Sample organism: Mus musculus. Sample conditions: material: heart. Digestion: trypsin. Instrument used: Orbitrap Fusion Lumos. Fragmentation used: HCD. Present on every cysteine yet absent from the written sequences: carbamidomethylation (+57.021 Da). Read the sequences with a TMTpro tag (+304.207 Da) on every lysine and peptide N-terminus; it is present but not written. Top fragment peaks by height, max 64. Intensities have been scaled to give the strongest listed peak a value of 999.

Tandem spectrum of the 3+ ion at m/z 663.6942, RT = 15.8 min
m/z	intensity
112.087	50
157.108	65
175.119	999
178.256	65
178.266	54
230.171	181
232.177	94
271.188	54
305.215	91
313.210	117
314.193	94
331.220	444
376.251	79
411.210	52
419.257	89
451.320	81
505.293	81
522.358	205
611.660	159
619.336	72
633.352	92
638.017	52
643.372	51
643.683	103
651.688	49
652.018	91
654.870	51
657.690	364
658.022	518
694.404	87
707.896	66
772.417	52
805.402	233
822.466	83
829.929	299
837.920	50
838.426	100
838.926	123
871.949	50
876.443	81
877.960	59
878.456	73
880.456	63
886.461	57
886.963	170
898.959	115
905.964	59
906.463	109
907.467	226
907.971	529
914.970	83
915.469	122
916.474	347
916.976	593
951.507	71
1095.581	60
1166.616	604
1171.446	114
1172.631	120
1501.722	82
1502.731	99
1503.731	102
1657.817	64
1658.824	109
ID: NAEKYAEEDRR - high, 99%
Modified residues: only the fixed ones
Calculated monoisotopic mass: 1988.0572 Da
Precursor mass error: +1.8 ppm
Bonds covered: 7 of 10
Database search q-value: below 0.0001
Species: Mus musculus
Ion assignments:
| m/z | ion |
|---|---|
| 112.087 | imm R-17 |
| 157.108 | y1-18 |
| 175.119 | y1 |
| 305.215 | whole tag |
| 313.210 | y2-18 |
| 314.193 | y2-17 |
| 331.220 | y2 |
| 419.257 | b1 |
| 619.336 | b3 |
| 643.372 | b6(2+) |
| 657.690 | precursor-18(3+) |
| 658.022 | precursor-17(3+) |
| 707.896 | b7(2+) |
| 772.417 | b8(2+) |
| 829.929 | b9(2+) |
Probable second peptide in the scan: AEGAGDAK/2 at m/z 663.88, with y1 451.320, b2 505.293, y2 522.358, b4 633.352, y4 694.404, b6 805.402, y6 822.466, b7 876.443, y7 951.507